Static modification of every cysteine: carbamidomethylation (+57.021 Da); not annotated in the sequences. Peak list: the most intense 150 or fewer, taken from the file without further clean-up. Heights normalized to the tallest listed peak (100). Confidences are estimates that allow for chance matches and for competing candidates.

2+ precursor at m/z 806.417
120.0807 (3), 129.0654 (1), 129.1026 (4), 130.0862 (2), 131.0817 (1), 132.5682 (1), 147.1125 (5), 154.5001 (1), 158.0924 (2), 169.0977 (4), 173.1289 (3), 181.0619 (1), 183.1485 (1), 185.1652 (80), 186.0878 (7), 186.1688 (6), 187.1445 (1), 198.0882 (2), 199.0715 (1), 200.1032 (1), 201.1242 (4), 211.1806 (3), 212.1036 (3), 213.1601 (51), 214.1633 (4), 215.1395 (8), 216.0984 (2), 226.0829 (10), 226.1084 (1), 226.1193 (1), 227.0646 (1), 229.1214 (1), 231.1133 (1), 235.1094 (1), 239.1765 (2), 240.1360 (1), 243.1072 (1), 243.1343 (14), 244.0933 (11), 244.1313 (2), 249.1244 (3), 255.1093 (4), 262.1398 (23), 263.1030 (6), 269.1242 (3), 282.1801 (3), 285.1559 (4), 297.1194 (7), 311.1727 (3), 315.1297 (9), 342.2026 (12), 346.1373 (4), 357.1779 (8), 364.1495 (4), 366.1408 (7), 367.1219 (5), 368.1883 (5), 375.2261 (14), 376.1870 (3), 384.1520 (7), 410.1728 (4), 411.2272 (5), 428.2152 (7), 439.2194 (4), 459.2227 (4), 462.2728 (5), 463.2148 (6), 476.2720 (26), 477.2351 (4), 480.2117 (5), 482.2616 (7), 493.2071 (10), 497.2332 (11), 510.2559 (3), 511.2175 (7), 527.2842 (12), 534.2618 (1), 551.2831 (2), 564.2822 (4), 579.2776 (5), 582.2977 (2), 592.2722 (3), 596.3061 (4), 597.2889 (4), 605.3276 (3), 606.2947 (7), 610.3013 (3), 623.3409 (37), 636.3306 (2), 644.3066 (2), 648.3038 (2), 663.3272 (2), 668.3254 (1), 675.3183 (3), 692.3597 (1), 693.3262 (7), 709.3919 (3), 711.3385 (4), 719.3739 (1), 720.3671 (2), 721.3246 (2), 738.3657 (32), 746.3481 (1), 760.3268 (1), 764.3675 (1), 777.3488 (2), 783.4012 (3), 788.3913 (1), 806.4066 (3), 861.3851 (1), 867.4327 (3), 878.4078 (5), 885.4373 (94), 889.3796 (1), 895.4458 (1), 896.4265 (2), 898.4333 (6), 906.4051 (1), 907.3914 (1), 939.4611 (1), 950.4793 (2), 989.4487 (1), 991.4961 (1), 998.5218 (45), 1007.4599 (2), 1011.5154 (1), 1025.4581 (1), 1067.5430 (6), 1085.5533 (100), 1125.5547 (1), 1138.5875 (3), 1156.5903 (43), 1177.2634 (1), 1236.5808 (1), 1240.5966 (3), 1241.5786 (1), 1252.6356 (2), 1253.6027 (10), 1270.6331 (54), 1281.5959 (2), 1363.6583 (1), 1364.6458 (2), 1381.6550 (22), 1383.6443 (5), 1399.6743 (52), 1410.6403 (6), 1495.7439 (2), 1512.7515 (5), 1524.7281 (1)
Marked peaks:
y1: 147.11
y2: 262.14
y3: 375.23
y4: 476.27
y5: 623.34
y6: 738.37
y7: 885.44
y8: 998.52
y9: 1085.55
y10: 1156.59
y11: 1270.63
y12: 1399.67
y13: 1512.75
b2: 213.16
b3: 342.20
b5: 527.28
y1-18: 129.10
y1-17: 130.09
y2-18: 244.13
y5-18: 605.33
y7-18: 867.43
y9-18: 1067.54
y10-18: 1138.59
y11-17: 1253.60
y12-18: 1381.66
y13-17: 1495.74
b4-17: 439.22
b5-17: 510.26
b6-18: 596.31
b6-17: 597.29
b7-18: 709.39
a2: 185.17
internal-NA-28: 158.09
internal-SI-28: 173.13
internal-NA: 186.09
internal-TI-28: 187.14
internal-SI: 201.12
internal-TI: 215.14
internal-EN-28: 216.10
internal-EN-18: 226.08
internal-FT-18: 231.11
internal-FD-28: 235.11
internal-LE: 243.13
internal-EN: 244.09
internal-FT: 249.12
internal-FD: 263.10
internal-ENA-18: 297.12
internal-ENA: 315.13
internal-DFT-18: 346.14
internal-LEN: 357.18
internal-DFT: 364.15
internal-IFD: 376.19
internal-FDF: 410.17
internal-LENA: 428.22
internal-DFTI: 477.24
internal-FDFT: 511.22
imm F: 120.08
a2 isotope: 186.17
b2 isotope: 214.16
Likeliest peptide: VLENASIFDFTIDK [0.99]
PTMs: none | Chemical formula: C74H114N16O24 | Intensity explained: 79% | Bonds covered: 13 of 13 | Protein match: Uncharacterized protein LOC113500244 (LOC113500244, A0A7E5W8D7) | Residues: 272-285 | Species: Trichoplusia ni | Precursor neutral mass: 1610.819 Da

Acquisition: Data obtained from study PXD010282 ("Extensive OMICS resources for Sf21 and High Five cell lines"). The study covers Spodoptera frugiperda and Trichoplusia ni. For digestion, trypsin was used. Peaks come from MaxQuant's processed lists, in which most multiply charged fragments are given as 1+.